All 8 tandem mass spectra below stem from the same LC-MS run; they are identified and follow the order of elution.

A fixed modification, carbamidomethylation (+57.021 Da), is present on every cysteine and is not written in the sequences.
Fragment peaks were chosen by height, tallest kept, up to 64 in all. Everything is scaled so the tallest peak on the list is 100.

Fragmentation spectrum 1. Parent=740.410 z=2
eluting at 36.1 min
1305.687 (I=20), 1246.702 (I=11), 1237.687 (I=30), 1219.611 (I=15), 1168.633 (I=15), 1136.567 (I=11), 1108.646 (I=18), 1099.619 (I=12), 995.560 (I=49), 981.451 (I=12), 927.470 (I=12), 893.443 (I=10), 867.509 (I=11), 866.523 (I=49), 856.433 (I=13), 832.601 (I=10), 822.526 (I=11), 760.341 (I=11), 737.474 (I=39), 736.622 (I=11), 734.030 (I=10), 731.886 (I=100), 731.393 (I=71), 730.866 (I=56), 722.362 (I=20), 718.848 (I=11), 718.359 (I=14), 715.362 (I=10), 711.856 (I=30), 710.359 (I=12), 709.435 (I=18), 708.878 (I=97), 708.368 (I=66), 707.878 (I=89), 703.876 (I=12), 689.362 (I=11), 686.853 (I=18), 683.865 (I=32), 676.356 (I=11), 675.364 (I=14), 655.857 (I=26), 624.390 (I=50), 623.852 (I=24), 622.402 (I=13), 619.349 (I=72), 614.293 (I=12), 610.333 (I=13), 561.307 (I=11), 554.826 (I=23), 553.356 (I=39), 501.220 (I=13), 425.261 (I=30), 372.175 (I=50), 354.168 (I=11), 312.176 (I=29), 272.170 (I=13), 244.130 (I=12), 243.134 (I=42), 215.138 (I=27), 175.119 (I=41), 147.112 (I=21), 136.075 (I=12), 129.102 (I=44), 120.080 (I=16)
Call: LEELEELAKLHR
ID confidence: 99%
Close rivals: -
Calculated mass: 1478.8093 Da
Explained intensity: 53%
Labelled peaks:
ion	m/z
y1+	175.119
y2+	312.176
y3+	425.261
y4+	553.356
y5+	624.390
y6+	737.474
y7+	866.523
y8+	995.560
y9+	1108.646
y9++	554.826
y10+	1237.687
y10++	619.349
y11++	683.865
b2+	243.134
b3+	372.175
b5+	614.293
b7+	856.433
b8+	927.470
b10+	1168.633
b11+	1305.687
y10-H2O++	610.333
y11-NH3++	675.364
b3-H2O+	354.168
a2+	215.138
p-H2O++	731.393
p-NH3++	731.886
int. EELE	501.220

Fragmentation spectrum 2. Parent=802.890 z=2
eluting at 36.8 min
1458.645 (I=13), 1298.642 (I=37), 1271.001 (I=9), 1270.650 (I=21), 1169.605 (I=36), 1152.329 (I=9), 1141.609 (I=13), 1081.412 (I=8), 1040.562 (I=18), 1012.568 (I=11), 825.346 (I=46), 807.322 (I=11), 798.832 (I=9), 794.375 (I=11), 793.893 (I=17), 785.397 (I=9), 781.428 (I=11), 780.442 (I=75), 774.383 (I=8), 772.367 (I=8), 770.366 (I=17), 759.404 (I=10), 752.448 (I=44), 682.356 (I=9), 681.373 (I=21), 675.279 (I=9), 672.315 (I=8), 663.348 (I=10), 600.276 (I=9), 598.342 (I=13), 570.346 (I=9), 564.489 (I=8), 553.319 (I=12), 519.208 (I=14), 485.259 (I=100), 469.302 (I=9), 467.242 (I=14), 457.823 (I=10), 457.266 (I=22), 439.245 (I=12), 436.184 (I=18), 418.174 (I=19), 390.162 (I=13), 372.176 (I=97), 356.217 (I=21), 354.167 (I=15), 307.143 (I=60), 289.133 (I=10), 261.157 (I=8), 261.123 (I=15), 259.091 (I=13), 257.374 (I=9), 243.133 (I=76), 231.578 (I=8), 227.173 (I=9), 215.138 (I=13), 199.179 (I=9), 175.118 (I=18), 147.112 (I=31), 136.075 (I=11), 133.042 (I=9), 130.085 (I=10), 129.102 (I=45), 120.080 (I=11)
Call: RYFLTVPYEECK
ID confidence: 99%
Close rivals: -
Calculated mass: 1603.7705 Da
Explained intensity: 49%
Labelled peaks:
ion	m/z
y1+	147.112
y2+	307.143
y3+	436.184
y6+	825.346
b3+	467.242
b5+	681.373
b6+	780.442
b7++	439.245
b8+	1040.562
b9+	1169.605
b10+	1298.642
b11+	1458.645
y1-H2O+	129.102
y1-NH3+	130.085
y2-H2O+	289.133
y3-H2O+	418.174
y6-H2O+	807.322
a6+	752.448
a8+	1012.568
a9+	1141.609
a10+	1270.650
p-H2O++	793.893
p-NH3++	794.375
int. PYEE	519.208
immonium F	120.080
immonium C(cam)	133.042
immonium Y	136.075

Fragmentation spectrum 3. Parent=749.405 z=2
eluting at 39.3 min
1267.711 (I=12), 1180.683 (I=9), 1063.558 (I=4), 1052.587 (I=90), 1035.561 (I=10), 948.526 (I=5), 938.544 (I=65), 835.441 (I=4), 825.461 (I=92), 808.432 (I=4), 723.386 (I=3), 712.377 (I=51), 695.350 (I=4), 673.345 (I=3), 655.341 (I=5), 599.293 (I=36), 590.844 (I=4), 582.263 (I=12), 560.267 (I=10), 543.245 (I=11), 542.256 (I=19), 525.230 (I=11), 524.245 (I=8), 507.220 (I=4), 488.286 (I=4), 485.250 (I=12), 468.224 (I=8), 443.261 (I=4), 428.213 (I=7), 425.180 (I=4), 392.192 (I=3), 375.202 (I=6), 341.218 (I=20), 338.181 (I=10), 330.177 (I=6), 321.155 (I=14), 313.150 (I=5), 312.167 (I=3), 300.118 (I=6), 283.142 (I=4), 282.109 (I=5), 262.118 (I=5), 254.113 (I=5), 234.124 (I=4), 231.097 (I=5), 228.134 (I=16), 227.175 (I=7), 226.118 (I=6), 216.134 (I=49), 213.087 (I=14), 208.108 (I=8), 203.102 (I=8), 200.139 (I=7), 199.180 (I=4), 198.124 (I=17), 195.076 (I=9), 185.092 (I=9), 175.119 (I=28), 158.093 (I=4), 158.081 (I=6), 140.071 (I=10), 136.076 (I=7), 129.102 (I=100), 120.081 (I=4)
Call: ETSKNILINFYR
ID confidence: 99%
Close rivals: -
Calculated mass: 1496.7987 Da
Explained intensity: 78%
Labelled peaks:
ion	m/z
y1+	175.119
y2+	338.181
y3+	485.250
y4+	599.293
y5+	712.377
y6+	825.461
y7+	938.544
y8+	1052.587
y9+	1180.683
y9++	590.844
y10+	1267.711
b2+	231.097
b5+	560.267
b6+	673.345
y1-NH3+	158.093
y2-NH3+	321.155
y3-NH3+	468.224
y4-NH3+	582.263
y5-NH3+	695.350
y6-NH3+	808.432
y8-NH3+	1035.561
b2-H2O+	213.087
b3-H2O+	300.118
b4-H2O+	428.213
b5-H2O+	542.256
b5-NH3+	543.245
b6-H2O+	655.341
a2+	203.102
int. SK-H2O	198.124
int. IL-CO	199.180
int. NI-CO	200.139
int. SK	216.134
int. IL	227.175
int. NI	228.134
int. NF-CO	234.124
int. NF	262.118
int. SKN-H2O	312.167
int. SKN	330.177
int. NIL	341.218
int. INF	375.202
int. NFY	425.180
int. SKNI	443.261
int. LINF	488.286
immonium F	120.081
immonium Y	136.076

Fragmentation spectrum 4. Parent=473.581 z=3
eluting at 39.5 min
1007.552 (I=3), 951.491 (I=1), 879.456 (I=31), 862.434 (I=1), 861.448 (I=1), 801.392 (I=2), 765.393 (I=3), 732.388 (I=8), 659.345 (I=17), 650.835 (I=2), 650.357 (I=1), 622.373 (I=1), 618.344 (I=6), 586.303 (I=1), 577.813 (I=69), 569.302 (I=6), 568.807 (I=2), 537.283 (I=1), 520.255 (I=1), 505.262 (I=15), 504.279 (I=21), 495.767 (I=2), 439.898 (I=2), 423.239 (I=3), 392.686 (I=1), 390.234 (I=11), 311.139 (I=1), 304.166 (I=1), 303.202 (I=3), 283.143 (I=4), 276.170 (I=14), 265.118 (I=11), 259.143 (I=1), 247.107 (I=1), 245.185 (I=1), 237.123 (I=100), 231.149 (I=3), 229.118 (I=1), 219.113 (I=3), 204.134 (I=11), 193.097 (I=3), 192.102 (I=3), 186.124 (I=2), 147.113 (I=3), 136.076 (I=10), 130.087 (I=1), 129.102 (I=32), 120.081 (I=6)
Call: TYFKFNLDSVGK
ID confidence: 99%
Close rivals: -
Calculated mass: 1417.7242 Da
Explained intensity: 95%
Labelled peaks:
ion	m/z
y1+	147.113
y2+	204.134
y3+	303.202
y4+	390.234
y5+	505.262
y6+	618.344
y7+	732.388
y8+	879.456
y9+	1007.552
y9++	504.279
y10++	577.813
y11++	659.345
y11+++	439.898
b2+	265.118
b6+	801.392
y1-H2O+	129.102
y1-NH3+	130.087
y2-H2O+	186.124
y8-H2O+	861.448
y8-NH3+	862.434
y9-NH3++	495.767
y10-H2O++	568.807
y10-NH3++	569.302
y11-NH3++	650.835
b2-H2O+	247.107
b6-NH3++	392.686
a2+	237.123
int. LD	229.118
int. FK	276.170
int. YF-CO	283.143
int. YF	311.139
int. FKF	423.239
int. FKFN	537.283
int. YFKF	586.303
immonium F	120.081
immonium Y	136.076

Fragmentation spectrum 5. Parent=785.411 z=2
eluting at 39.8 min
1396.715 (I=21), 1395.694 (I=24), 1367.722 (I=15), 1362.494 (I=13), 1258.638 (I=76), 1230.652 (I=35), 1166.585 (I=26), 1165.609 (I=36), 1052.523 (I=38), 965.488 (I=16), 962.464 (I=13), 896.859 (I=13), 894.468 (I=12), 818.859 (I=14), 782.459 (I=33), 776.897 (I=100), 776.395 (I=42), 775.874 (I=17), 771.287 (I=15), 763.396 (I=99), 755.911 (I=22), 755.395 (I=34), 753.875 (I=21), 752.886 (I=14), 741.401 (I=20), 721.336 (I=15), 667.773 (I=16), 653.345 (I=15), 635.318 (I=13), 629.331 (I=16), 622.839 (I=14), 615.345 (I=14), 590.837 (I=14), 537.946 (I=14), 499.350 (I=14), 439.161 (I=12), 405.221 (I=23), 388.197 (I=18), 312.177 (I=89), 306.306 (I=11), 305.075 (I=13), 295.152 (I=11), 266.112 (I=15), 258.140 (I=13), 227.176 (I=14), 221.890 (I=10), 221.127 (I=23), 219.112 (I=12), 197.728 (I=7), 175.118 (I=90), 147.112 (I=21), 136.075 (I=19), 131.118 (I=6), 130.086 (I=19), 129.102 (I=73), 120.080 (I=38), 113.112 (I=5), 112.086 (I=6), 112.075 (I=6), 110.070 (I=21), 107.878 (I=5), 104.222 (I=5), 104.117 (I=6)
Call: TFRLSFYLTEHR
ID confidence: 90%
Close rivals: -
Calculated mass: 1568.8100 Da
Explained intensity: 47%
Labelled peaks:
ion	m/z
y1+	175.118
y2+	312.177
y7+	965.488
y8+	1052.523
y9+	1165.609
b3+	405.221
b10+	1258.638
b11+	1395.694
y2-NH3+	295.152
b3-NH3+	388.197
a2+	221.127
a10+	1230.652
p-H2O++	776.395
p-NH3++	776.897
immonium H	110.070
immonium R-NH3	112.086
immonium F	120.080
immonium Y	136.075

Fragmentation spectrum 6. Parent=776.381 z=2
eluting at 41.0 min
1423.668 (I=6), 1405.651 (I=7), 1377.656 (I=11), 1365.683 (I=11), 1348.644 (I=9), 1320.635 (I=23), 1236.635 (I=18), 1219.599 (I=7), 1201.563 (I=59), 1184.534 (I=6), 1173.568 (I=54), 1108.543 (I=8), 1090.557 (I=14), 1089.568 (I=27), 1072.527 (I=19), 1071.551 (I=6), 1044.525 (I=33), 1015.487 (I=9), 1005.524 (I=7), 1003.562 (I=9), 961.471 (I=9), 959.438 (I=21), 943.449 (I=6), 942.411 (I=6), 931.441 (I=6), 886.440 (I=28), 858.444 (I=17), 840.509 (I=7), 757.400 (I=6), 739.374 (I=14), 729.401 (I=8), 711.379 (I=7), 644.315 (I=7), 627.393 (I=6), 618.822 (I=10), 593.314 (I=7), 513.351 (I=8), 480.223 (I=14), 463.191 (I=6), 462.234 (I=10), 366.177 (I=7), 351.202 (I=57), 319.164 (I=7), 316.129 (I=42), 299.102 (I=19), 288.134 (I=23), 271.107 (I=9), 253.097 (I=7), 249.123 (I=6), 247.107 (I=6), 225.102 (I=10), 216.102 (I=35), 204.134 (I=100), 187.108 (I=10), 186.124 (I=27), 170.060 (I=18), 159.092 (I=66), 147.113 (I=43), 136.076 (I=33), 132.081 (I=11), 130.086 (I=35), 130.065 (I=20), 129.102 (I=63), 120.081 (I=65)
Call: WEFPRENLEFGK
ID confidence: 99%
Close rivals: -
Calculated mass: 1550.7518 Da
Explained intensity: 69%
Labelled peaks:
ion	m/z
y1+	147.113
y2+	204.134
y3+	351.202
y9+	1089.568
y10+	1236.635
y10++	618.822
y11+	1365.683
b2+	316.129
b7+	959.438
b7++	480.223
b8+	1072.527
b9+	1201.563
b11+	1405.651
y1-H2O+	129.102
y1-NH3+	130.086
y2-H2O+	186.124
y2-NH3+	187.108
y4-H2O+	462.234
y9-H2O+	1071.551
y10-NH3+	1219.599
b7-NH3+	942.411
b9-NH3+	1184.534
a2+	288.134
a7+	931.441
a8+	1044.525
a9+	1173.568
a11+	1377.656
int. PRENLE	739.374
immonium F	120.081
immonium W	159.092

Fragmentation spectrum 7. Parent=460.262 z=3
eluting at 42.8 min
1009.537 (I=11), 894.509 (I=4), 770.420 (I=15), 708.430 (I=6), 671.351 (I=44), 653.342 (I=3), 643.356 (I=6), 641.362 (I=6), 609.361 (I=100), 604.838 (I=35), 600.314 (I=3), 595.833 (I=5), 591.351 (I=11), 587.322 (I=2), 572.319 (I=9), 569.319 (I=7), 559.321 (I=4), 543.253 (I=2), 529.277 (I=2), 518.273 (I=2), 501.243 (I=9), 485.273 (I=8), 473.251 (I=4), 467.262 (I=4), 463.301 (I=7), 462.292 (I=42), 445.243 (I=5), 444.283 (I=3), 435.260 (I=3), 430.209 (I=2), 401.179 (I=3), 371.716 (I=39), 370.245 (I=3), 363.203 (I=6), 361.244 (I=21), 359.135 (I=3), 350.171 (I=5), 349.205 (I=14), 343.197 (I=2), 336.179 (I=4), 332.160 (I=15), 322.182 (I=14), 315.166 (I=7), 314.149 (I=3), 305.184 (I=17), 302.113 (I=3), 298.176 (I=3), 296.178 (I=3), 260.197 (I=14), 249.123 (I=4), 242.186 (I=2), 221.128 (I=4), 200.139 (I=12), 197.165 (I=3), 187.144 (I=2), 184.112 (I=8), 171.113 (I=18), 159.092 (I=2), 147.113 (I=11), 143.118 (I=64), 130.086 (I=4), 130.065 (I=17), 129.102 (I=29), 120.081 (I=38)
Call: GLAKDWVFTTLK
ID confidence: 99%
Close rivals: -
Calculated mass: 1377.7656 Da
Explained intensity: 79%
Labelled peaks:
ion	m/z
y1+	147.113
y2+	260.197
y3+	361.244
y4+	462.292
y5+	609.361
y5++	305.184
y6+	708.430
y7+	894.509
y8+	1009.537
y9++	569.319
y10++	604.838
b2+	171.113
b4+	370.245
b5+	485.273
b6+	671.351
b6++	336.179
b7+	770.420
y1-H2O+	129.102
y1-NH3+	130.086
y2-H2O+	242.186
y4-H2O+	444.283
y5-H2O+	591.351
y5-H2O++	296.178
y10-H2O++	595.833
b5-H2O+	467.262
b6-H2O+	653.342
a2+	143.118
a6+	643.356
int. AK	200.139
int. FT-CO	221.128
int. FT	249.123
int. DW	302.113
int. AKD	315.166
int. FTT-H2O	332.160
int. FTT	350.171
int. DWV	401.179
int. KDW	430.209
int. AKDW	501.243
int. KDWV	529.277
immonium F	120.081
immonium W	159.092

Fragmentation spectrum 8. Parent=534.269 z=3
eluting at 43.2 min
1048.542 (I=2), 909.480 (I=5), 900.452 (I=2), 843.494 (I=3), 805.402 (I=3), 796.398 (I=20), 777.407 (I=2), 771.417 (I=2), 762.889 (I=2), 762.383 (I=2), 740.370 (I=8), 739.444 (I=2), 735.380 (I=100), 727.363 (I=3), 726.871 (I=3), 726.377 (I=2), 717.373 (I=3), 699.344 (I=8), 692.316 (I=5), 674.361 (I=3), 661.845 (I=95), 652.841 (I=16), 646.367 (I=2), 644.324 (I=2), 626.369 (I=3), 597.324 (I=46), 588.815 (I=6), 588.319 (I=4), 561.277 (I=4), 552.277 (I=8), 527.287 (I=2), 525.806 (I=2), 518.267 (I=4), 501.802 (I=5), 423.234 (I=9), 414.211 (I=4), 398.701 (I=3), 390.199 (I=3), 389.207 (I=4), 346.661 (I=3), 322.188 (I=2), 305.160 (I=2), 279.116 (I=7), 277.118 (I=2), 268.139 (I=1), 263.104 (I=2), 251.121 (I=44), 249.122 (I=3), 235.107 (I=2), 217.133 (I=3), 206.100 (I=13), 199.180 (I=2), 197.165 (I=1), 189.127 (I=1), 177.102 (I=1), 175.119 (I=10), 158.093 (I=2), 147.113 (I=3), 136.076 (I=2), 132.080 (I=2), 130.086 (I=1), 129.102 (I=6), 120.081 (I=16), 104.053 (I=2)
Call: MFEQRLPFETFR
ID confidence: 99%
Close rivals: -
Calculated mass: 1599.7868 Da
Explained intensity: 81%
Labelled peaks:
ion	m/z
y1+	175.119
y2+	322.188
y3+	423.234
y4+	552.277
y5+	699.344
y6+	796.398
y6++	398.701
y7+	909.480
y9++	597.324
y10++	661.845
y11++	735.380
b2+	279.116
b5+	692.316
b5++	346.661
b6+	805.402
y1-NH3+	158.093
y2-NH3+	305.160
y9-H2O++	588.319
y9-NH3++	588.815
y10-H2O++	652.841
y11-H2O++	726.377
y11-NH3++	726.871
a2+	251.121
a6+	777.407
int. TF	249.122
int. FE	277.118
int. EQR	414.211
int. FEQR	561.277
immonium M	104.053
immonium F	120.081

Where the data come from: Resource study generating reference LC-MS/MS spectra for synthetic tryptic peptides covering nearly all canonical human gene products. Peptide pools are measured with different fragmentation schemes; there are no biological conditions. The technique used to fragment the peptides was HCD. The peptides are synthetic standards.